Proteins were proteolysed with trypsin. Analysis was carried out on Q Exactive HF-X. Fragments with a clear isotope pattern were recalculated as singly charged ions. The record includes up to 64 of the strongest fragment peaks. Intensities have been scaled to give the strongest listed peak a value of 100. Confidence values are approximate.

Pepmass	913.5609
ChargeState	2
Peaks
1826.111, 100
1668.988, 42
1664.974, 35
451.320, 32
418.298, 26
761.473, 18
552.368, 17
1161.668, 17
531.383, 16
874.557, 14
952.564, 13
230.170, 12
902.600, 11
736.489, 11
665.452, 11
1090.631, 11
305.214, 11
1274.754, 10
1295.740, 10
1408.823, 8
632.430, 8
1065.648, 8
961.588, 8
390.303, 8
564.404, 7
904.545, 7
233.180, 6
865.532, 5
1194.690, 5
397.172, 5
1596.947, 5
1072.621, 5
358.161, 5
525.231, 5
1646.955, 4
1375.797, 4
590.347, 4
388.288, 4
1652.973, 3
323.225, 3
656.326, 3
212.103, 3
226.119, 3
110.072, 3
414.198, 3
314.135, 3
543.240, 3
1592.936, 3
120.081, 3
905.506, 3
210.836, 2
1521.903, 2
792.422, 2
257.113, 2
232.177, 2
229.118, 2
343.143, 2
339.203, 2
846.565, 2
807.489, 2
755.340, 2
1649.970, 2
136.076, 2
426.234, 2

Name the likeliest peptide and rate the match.
1. (tmtpro)-LLTELSEALTK(tmtpro) (0.99)

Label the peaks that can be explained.
y1 451.32; y2 552.37; y3 665.45; y4 736.49; y5 865.53; y6 952.56; y7 1065.65; y8 1194.69; y9 1295.74; y10 1408.82; b1 418.30; b2 531.38; b3 632.43; b4 761.47; b5 874.56; b6 961.59; b7 1090.63; b8 1161.67; b9 1274.75; b10 1375.80; b7-H2O 1072.62; a1 390.30; a5 846.57; p 1826.11; intact tag 305.21

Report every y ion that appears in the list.
y1, y2, y3, y4, y5, y6, y7, y8, y9 and y10.